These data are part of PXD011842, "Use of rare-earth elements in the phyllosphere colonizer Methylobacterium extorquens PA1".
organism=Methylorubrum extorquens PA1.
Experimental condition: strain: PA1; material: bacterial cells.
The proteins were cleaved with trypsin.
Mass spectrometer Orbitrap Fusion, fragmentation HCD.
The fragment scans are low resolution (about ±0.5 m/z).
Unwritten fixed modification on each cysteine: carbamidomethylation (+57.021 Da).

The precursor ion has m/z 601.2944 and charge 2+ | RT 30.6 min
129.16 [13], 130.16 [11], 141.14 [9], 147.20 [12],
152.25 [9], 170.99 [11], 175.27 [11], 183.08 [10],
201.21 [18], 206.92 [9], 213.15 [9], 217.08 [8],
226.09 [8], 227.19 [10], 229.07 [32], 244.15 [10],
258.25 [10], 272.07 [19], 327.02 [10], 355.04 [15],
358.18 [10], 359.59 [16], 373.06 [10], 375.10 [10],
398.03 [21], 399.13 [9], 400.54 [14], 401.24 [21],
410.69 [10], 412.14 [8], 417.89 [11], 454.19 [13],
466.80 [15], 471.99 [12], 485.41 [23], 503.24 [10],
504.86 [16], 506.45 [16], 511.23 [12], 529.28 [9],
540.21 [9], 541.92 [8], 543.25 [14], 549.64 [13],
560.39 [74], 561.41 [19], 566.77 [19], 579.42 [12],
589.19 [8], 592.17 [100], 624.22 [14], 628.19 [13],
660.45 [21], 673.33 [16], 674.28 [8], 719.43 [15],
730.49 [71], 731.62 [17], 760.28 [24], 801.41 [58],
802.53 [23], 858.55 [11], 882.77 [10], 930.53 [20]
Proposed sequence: GDVEAGLGQAER
Conf.: confident, 99%
Molecular formula: C48H80N16O20; Monoisotopic mass: 1200.5735 Da; Mass error: +0.6 ppm; Share of listed intensity explained: 48%; Cleavages seen: 8 of 11; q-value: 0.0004; Precursor neutral mass: 1200.574 Da; Residues the ladder does not order: G1-V3, A10-E11
Fragment annotation:
129.16 [13] (unknown), 130.16 [11] (unknown), 141.14 [9] (unknown), 147.20 [12] (unknown),
152.25 [9] (unknown), 170.99 [11] (unknown), 175.27 [11] (y_1), 183.08 [10] (unknown),
201.21 [18] (unknown), 206.92 [9] (unknown), 213.15 [9] (unknown), 217.08 [8] (unknown),
226.09 [8] (unknown), 227.19 [10] (unknown), 229.07 [32] (unknown), 244.15 [10] (a_3),
258.25 [10] (unknown), 272.07 [19] (b_3), 327.02 [10] (unknown), 355.04 [15] (unknown),
358.18 [10] (y_3-NH3), 359.59 [16] (unknown), 373.06 [10] (unknown), 375.10 [10] (y_3),
398.03 [21] (unknown), 399.13 [9] (unknown), 400.54 [14] (unknown), 401.24 [21] (b_4),
410.69 [10] (unknown), 412.14 [8] (unknown), 417.89 [11] (unknown), 454.19 [13] (b_5-H2O),
466.80 [15] (unknown), 471.99 [12] (unknown), 485.41 [23] (unknown), 503.24 [10] (y_4),
504.86 [16] (unknown), 506.45 [16] (unknown), 511.23 [12] (b_6-H2O), 529.28 [9] (b_6),
540.21 [9] (unknown), 541.92 [8] (unknown), 543.25 [14] (unknown), 549.64 [13] (unknown),
560.39 [74] (y_5), 561.41 [19] (y_5 isotope), 566.77 [19] (unknown), 579.42 [12] (unknown),
589.19 [8] (unknown), 592.17 [100] (p-H2O 2+), 624.22 [14] (unknown), 628.19 [13] (unknown),
660.45 [21] (unknown), 673.33 [16] (y_6), 674.28 [8] (y_6 isotope), 719.43 [15] (unknown),
730.49 [71] (y_7), 731.62 [17] (y_7 isotope), 760.28 [24] (unknown), 801.41 [58] (y_8),
802.53 [23] (y_8 isotope), 858.55 [11] (unknown), 882.77 [10] (unknown), 930.53 [20] (y_9)